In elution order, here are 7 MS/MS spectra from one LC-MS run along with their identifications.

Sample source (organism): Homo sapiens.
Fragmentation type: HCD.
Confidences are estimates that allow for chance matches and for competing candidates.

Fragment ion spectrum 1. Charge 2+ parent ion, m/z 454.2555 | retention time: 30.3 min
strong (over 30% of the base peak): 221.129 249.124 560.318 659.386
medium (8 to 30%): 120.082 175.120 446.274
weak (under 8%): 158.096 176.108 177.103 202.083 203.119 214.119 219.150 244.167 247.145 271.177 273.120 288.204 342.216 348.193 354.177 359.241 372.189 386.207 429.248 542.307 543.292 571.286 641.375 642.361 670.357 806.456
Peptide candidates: {"TFVNSAIR": "firm, 99%"}
Explained peaks: 221.129 [a2]; 659.386 [y6]; 560.318 [y5]; 249.124 [b2]; 120.082 [Imm-F]; 446.274 [y4]; 175.120 [y1]; 543.292 [y5-NH3]; 806.456 [y7]; 642.361 [y6-NH3]; 219.150 [FV-CO internal]; 359.241 [y3]; 271.177 [y2-NH3]; 273.120 [NSA internal]; 641.375 [y6-H2O]; 288.204 [y2]; 542.307 [y5-H2O]; 214.119 [VN internal]; 247.145 [FV internal]; 372.189 [VNSA internal]; 348.193 [b3]; 342.216 [y3-NH3]; 429.248 [y4-NH3]; 202.083 [NS internal]; 386.207 [NSAI internal]

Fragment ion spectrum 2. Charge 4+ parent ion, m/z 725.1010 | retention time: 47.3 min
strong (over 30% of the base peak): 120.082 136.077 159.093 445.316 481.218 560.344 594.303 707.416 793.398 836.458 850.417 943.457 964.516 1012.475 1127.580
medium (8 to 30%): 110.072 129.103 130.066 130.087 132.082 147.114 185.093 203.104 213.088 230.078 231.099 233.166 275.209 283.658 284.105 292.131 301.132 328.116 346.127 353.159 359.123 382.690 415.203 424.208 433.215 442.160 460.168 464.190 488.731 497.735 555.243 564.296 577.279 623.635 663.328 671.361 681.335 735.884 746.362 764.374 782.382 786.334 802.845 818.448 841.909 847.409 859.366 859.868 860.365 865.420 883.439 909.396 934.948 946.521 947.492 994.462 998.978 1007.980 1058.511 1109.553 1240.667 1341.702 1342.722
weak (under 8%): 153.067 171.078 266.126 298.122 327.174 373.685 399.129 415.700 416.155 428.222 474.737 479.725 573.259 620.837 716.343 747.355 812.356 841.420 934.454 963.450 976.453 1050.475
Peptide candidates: {"TNHQLSTTEWNDETLYQEFN[+0.9840]GLKK": "firm, 99%"}
Explained peaks: 159.093 [Imm-W]; 943.457 [y15++]; 850.417 [y14++]; 1127.580 [y9]; 445.316 [y4]; 560.344 [y5]; 594.303 [b5]; 964.516 [y8]; 836.458 [y7]; 793.398 [y13++]; 481.218 [b4]; 707.416 [y6]; 1012.475 [b9]; 136.077 [Imm-Y]; 120.082 [Imm-F]; 994.462 [b9-H2O]; 1007.980 [y16++]; 681.335 [b6]; 947.492 [y8-NH3]; 129.103 [y1-H2O]; 1240.667 [y10]; 764.374 [b7-H2O]; 353.159 [b3]; 735.884 [y12++]; 564.296 [y9++]; 671.361 [y11++]; 865.420 [b8-H2O]; 934.948 [y15-NH3++]; 663.328 [b6-H2O]; 433.215 [b8-H2O++]; 782.382 [b7]; 203.104 [TT internal]; 1341.702 [y11]; 147.114 [y1]; 1058.511 [y17++]; 841.909 [y14-NH3++]; 231.099 [TE internal]; 998.978 [y16-H2O++]; 292.131 [YQ internal]; 185.093 [TT-H2O internal]; 275.209 [y2]; 230.078 [ND internal]; 883.439 [b8]; 577.279 [b5-NH3]; 130.087 [y1-NH3]; 818.448 [y7-H2O]; 359.123 [NDE internal]; 382.690 [b7-H2O++]; 346.127 [DET internal]; 497.735 [b9-H2O++]; 464.190 [b4-NH3]; 301.132 [WN internal]; 460.168 [NDET internal]; 328.116 [DET-H2O internal]; 110.072 [Imm-H]; 213.088 [TE-H2O internal]; 266.126 [HQ internal]; 620.837 [y10++]; 841.420 [y14-H2O++]; 934.454 [y15-H2O++]

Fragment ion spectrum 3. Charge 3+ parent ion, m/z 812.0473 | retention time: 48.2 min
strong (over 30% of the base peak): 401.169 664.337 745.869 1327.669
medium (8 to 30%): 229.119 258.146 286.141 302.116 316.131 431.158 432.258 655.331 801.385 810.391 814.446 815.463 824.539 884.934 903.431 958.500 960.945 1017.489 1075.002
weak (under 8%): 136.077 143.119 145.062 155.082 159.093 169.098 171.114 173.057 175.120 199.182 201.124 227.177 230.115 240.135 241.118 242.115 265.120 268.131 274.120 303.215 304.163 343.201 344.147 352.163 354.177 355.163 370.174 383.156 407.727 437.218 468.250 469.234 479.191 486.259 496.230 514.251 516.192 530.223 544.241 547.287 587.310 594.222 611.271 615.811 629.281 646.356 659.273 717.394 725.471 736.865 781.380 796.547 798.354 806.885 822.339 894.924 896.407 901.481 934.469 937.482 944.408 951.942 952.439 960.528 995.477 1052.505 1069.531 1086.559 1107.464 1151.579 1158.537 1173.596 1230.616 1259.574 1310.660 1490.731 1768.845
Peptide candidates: {"DGLDLDWEYPGSQGSPAVDKER": "firm, 99%"}
Explained peaks: 664.337 [y13++]; 745.869 [y14++]; 1327.669 [y13]; 401.169 [b4]; 814.446 [y7]; 960.945 [y17++]; 903.431 [y16++]; 958.500 [y9]; 286.141 [b3]; 431.158 [DWE internal]; 1075.002 [y19++]; 432.258 [y3]; 810.391 [y15++]; 1017.489 [y18++]; 302.116 [DW internal]; 655.331 [y13-H2O++]; 258.146 [a3]; 801.385 [y15-H2O++]; 229.119 [LD internal]; 316.131 [WE internal]; 514.251 [b5]; 547.287 [y4]; 344.147 [DLD internal]; 407.727 [y7++]; 383.156 [b4-H2O]; 1230.616 [y12]; 173.057 [b2]; 159.093 [Imm-W]; 486.259 [a5]; 175.120 [y1]; 201.124 [LD-CO internal]; 1086.559 [y10]; 629.281 [b6]; 901.481 [y8]; 370.174 [PGSQ internal]; 646.356 [y5]; 136.077 [Imm-Y]; 274.120 [DW-CO internal]; 615.811 [y12++]; 1490.731 [y14]; 736.865 [y14-H2O++]; 1173.596 [y11]; 611.271 [b6-H2O]; 944.408 [b8]; 268.131 [b3-H2O]; 594.222 [DWEY internal]; 952.439 [y17-NH3++]; 169.098 [PA internal]; 544.241 [LDWE internal]; 242.115 [PGS internal]; 894.924 [y16-NH3++]; 717.394 [y6]; 304.163 [y2]; 1069.531 [y10-NH3]; 343.201 [VDK internal]; 1107.464 [b9]; 145.062 [a2]; 951.942 [y17-H2O++]; 171.114 [GL internal]; 155.082 [PG internal]; 143.119 [GL-CO internal]
Probable co-eluting peptide: RLLLSAAVPAGQTYVDAGYEVDK/3 at m/z 812.77, with 725.471 [b7]; 781.380 [y7]; 824.539 [b8]; 896.407 [y8]; 995.477 [y9]; 1158.537 [y10]

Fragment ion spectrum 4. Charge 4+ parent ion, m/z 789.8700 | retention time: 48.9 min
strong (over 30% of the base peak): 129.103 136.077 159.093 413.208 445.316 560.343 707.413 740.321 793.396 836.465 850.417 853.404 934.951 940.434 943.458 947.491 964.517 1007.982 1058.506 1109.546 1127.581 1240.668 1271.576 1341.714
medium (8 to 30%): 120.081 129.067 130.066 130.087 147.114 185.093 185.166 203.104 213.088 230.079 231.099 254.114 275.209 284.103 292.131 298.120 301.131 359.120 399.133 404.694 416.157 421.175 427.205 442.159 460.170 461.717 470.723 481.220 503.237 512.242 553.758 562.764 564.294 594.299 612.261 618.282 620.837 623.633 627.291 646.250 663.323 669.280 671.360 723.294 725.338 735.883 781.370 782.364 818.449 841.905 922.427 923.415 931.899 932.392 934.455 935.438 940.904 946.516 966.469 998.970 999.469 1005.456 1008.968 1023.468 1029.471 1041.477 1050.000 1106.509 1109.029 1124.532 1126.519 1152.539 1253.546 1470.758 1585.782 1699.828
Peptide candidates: {"AGMTNHQLSTTEWNDETLYQEFN[+0.9840]GLKK": "good, 90%"}
Explained peaks: 943.458 [y15++]; 1127.581 [y9]; 445.316 [y4]; 159.093 [Imm-W]; 560.343 [y5]; 853.404 [b8]; 850.417 [y14++]; 964.517 [y8]; 707.413 [y6]; 836.465 [y7]; 740.321 [b7]; 136.077 [Imm-Y]; 1007.982 [y16++]; 1058.506 [y17++]; 793.396 [y13++]; 129.103 [y1-H2O]; 940.434 [b9]; 1240.668 [y10]; 934.951 [y15-NH3++]; 1271.576 [b12]; 1341.714 [y11]; 947.491 [y8-NH3]; 562.764 [b11-H2O++]; 612.261 [b6]; 1023.468 [b10-H2O]; 922.427 [b9-H2O]; 999.469 [y16-NH3++]; 1109.029 [y18++]; 275.209 [y2]; 564.294 [y9++]; 185.093 [TT-H2O internal]; 203.104 [TT internal]; 1152.539 [y19++]; 147.114 [y1]; 231.099 [TE internal]; 671.360 [y11++]; 427.205 [b8++]; 735.883 [y12++]; 481.220 [TNHQ internal]; 923.415 [b9-NH3]; 1470.758 [y12]; 1041.477 [b10]; 998.970 [y16-H2O++]; 841.905 [y14-NH3++]; 512.242 [b10-H2O++]; 934.455 [y15-H2O++]; 129.067 [b2]; 818.449 [y7-H2O]; 213.088 [TE-H2O internal]; 130.087 [y1-NH3]; 470.723 [b9++]; 292.131 [YQ internal]; 230.079 [ND internal]; 620.837 [y10++]; 627.291 [b12-H2O++]; 1585.782 [y13]; 359.120 [NDE internal]; 1124.532 [b11-H2O]; 301.131 [WN internal]; 461.717 [b9-H2O++]; 723.294 [b7-NH3]; 298.120 [b6-NH3++]; 416.157 [WND internal]; 1699.828 [y14]; 120.081 [Imm-F]; 460.170 [NDET internal]; 1050.000 [y17-NH3++]; 966.469 [y24+++]; 421.175 [YQE internal]

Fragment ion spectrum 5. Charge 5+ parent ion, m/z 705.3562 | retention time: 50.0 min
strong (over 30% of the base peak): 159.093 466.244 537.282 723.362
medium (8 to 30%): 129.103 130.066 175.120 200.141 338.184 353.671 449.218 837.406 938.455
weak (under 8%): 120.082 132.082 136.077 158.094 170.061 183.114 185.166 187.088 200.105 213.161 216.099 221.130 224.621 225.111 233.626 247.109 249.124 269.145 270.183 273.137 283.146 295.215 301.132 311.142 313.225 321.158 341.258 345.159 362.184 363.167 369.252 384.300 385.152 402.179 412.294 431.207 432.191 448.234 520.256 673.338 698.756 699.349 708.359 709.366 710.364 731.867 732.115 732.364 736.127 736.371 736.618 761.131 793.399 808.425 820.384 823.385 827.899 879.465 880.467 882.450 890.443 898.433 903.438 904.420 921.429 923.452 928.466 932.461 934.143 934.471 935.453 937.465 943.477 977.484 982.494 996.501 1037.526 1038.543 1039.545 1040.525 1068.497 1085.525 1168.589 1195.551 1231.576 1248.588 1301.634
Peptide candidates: {"[+43.0058]-WAGFMVLLMIPWGSAAKLVC[+57.0215]YFTNWAQYR": "good, 90%"}
Explained peaks: 466.244 [y3]; 537.282 [y4]; 159.093 [Imm-W]; 723.362 [y5]; 338.184 [y2]; 938.455 [y7]; 837.406 [y6]; 175.120 [y1]; 200.141 [AK internal]; 449.218 [y3-NH3]; 353.671 [y5-NH3++]; 120.082 [Imm-F]; 448.234 [y3-H2O]; 1085.525 [y8]; 136.077 [Imm-Y]; 921.429 [y7-NH3]; 412.294 [AKLV internal]; 321.158 [y2-NH3]; 313.225 [AKL internal]; 362.184 [y5++]; 520.256 [y4-NH3]; 216.099 [TN internal]; 1248.588 [y9]; 158.094 [y1-NH3]; 820.384 [y6-NH3]; 273.137 [a2]; 269.145 [y4++]; 1068.497 [y8-NH3]; 200.105 [AQ internal]; 185.166 [VL-CO internal]; 283.146 [YF-CO internal]; 233.626 [y3++]; 301.132 [b2]; 363.167 [FTN internal]; 402.179 [TNW internal]; 225.111 [y3-NH3++]; 213.161 [VL internal]; 221.130 [FT-CO internal]; 311.142 [YF internal]; 249.124 [FT internal]; 341.258 [KLV internal]; 937.465 [y15-NH3++]; 345.159 [FTN-H2O internal]

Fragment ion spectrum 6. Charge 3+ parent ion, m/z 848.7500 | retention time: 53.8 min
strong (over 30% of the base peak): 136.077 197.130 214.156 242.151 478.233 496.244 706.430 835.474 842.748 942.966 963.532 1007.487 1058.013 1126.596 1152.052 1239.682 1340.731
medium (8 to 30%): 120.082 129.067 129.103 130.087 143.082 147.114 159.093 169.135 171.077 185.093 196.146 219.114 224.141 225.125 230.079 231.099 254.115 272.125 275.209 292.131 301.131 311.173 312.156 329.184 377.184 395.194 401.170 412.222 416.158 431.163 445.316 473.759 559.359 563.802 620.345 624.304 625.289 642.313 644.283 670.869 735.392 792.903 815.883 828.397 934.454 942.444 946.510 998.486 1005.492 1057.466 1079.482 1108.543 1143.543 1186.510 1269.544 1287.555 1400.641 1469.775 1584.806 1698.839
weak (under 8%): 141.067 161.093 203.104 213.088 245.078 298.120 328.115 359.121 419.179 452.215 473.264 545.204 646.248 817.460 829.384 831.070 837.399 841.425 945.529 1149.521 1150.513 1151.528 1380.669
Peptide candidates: {"QLSTTEWNDETLYQEFNGLKK": "firm, 99%"}
Explained peaks: 1126.596 [y9]; 214.156 [a2]; 942.966 [y15++]; 963.532 [y8]; 835.474 [y7]; 1152.052 [y19++]; 842.748 [p-H2O+++]; 136.077 [Imm-Y]; 706.430 [y6]; 242.151 [b2]; 1058.013 [y17++]; 1007.487 [y16++]; 1239.682 [y10]; 1340.731 [y11]; 159.093 [Imm-W]; 946.510 [y8-NH3]; 642.313 [b6-H2O]; 129.103 [y1-H2O]; 563.802 [y9++]; 275.209 [y2]; 559.359 [y5]; 1287.555 [b11-H2O]; 1108.543 [y18++]; 225.125 [b2-NH3]; 934.454 [y15-NH3++]; 445.316 [y4]; 312.156 [b3-NH3]; 224.141 [b2-H2O]; 147.114 [y1]; 998.486 [y16-H2O++]; 828.397 [b7-H2O]; 792.903 [y13++]; 1584.806 [y13]; 185.093 [TT-H2O internal]; 1057.466 [b9-H2O]; 1469.775 [y12]; 329.184 [b3]; 1143.543 [y19-NH3++]; 1400.641 [b12-H2O]; 1186.510 [b10-H2O]; 1698.839 [y14]; 231.099 [TE internal]; 416.158 [WND internal]; 130.087 [y1-NH3]; 292.131 [YQ internal]; 311.173 [b3-H2O]; 620.345 [y10++]; 942.444 [b8-H2O]; 230.079 [ND internal]; 473.759 [y8-NH3++]; 735.392 [y12++]; 670.869 [y11++]; 301.131 [WN internal]; 120.082 [Imm-F]; 412.222 [b4-H2O]; 419.179 [STTE internal]; 359.121 [NDE internal]; 545.204 [EWND internal]; 945.529 [y8-H2O]; 213.088 [TE-H2O internal]; 203.104 [TT internal]; 829.384 [b7-NH3]; 245.078 [DE internal]; 817.460 [y7-H2O]; 473.264 [y8-H2O++]

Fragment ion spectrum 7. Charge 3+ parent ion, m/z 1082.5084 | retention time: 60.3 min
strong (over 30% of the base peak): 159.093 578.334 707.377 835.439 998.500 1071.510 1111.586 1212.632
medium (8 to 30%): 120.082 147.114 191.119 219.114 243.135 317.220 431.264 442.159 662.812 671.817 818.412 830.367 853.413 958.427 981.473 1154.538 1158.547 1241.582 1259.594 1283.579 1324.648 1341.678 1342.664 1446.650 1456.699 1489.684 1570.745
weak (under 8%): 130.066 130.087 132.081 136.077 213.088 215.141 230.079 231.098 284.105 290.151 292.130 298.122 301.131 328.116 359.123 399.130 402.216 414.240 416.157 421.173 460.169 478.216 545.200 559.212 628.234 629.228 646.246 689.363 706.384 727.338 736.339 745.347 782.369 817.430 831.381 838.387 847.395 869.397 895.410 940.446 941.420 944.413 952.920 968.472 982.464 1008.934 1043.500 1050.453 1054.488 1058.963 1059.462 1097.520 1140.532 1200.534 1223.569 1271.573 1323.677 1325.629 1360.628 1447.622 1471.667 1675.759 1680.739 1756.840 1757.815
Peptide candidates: {"AFAGMTNHQLSTTEWNDETLYQEFNGLK": "firm, 99%"}
Explained peaks: 998.500 [y8]; 835.439 [y7]; 1071.510 [b10]; 1111.586 [y9]; 707.377 [y6]; 1212.632 [y10]; 159.093 [Imm-W]; 578.334 [y5]; 1489.684 [b14]; 431.264 [y4]; 191.119 [a2]; 1456.699 [y12]; 219.114 [b2]; 317.220 [y3]; 818.412 [y7-NH3]; 1158.547 [b11]; 120.082 [Imm-F]; 1570.745 [y13]; 1341.678 [y11]; 958.427 [b9]; 147.114 [y1]; 671.817 [b13-H2O++]; 1241.582 [b12-H2O]; 1259.594 [b12]; 981.473 [y8-NH3]; 1324.648 [y11-NH3]; 830.367 [b8]; 1471.667 [b14-H2O]; 416.157 [WND internal]; 736.339 [b14-H2O++]; 1059.462 [b19-NH3++]; 301.131 [WN internal]; 1675.759 [b15]; 1140.532 [b11-H2O]; 838.387 [b15++]; 130.087 [y1-NH3]; 1360.628 [b13]; 952.920 [b17++]; 230.079 [ND internal]; 817.430 [y7-H2O]; 136.077 [Imm-Y]; 231.098 [TE internal]; 290.151 [b3]; 895.410 [b16++]; 745.347 [b14++]; 545.200 [EWND internal]; 944.413 [b17-NH3++]; 1756.840 [y14]; 1058.963 [b19-H2O++]; 1323.677 [y11-H2O]; 359.123 [NDE internal]; 689.363 [y6-H2O]; 292.130 [YQ internal]; 1054.488 [b10-NH3]; 215.141 [TL internal]; 421.173 [YQE internal]; 213.088 [TE-H2O internal]; 1008.934 [b18-NH3++]; 460.169 [NDET internal]; 478.216 [b5]; 414.240 [y4-NH3]